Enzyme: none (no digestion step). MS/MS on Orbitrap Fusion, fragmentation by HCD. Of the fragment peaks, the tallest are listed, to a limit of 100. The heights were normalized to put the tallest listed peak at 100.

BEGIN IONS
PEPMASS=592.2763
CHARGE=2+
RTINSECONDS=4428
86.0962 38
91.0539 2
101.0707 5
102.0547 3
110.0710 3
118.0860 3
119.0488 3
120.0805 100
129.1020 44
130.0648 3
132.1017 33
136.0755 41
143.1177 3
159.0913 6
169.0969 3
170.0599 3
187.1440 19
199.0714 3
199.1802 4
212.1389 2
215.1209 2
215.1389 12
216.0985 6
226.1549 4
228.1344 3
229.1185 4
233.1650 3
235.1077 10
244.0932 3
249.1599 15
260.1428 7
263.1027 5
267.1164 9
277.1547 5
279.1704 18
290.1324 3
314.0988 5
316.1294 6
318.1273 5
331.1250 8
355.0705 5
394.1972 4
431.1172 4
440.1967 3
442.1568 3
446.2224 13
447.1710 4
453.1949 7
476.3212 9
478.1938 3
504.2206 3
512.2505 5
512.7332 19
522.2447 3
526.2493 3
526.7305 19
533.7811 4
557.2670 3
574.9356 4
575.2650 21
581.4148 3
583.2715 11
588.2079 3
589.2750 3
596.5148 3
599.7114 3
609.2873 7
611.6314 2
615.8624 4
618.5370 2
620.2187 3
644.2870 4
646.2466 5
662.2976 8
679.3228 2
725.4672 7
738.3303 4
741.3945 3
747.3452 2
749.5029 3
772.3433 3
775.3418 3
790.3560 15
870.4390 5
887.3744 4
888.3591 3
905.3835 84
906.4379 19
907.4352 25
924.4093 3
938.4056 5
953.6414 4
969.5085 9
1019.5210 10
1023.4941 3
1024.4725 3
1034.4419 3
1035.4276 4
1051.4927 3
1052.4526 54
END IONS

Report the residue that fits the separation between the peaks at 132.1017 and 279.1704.
With a residue mass of 147.0684, phenylalanine (F) matches the gap of 147.0687.

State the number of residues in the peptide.
The peptide has 9 residues.

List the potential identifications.
KMWESQDFL
Confidence: 99%

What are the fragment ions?
| m/z | ion |
|---|---|
| 132.10 | y1 +L |
| 279.17 | y2 +F |
| 394.20 | y3 +D |
| 609.29 | y5 +SQ |
| 738.33 | y6 +E |
| 924.41 | y7 +W |
| 260.14 | b2 +KM |
| 446.22 | b3 +W |
| 575.27 | b4 +E |
| 662.30 | b5 +S |
| 790.36 | b6 +Q |
| 905.38 | b7 +D |
| 453.19 | b7++ |
| 1052.45 | b8 +F |
| 526.73 | b8++ |
| 644.29 | b5-H2O |
| 772.34 | b6-H2O |
| 887.37 | b7-H2O |
| 888.36 | b7-NH3 |
| 1034.44 | b8-H2O |
| 1035.43 | b8-NH3 |
| 583.27 | precursor-H2O++ |
| 216.10 | int SQ |
| 235.11 | int DF-CO |
| 244.09 | int QD |
| 263.10 | int DF |
| 290.13 | int MW-CO |
| 316.13 | int WE |
| 318.13 | int MW |
| 331.13 | int SQD |
| 447.17 | int MWE |
| 478.19 | int SQDF |
| 86.10 | imm. L/I |
| 101.07 | imm. Q |
| 102.05 | imm. E |
| 120.08 | imm. F |
| 159.09 | imm. W |

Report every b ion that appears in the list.
b2, b3, b4, b5, b6, b7 and b8.

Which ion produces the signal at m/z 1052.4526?
Ion b8 is the peak at m/z 1052.4526: the first 8 residues (KMWESQDF), charge 1+.

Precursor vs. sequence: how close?
From the calculated m/z, 592.2762, an error of +0.1 ppm follows.

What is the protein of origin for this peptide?
Uncharacterized protein C20orf96 (C20orf96, Q9NUD7), residues 288 to 296.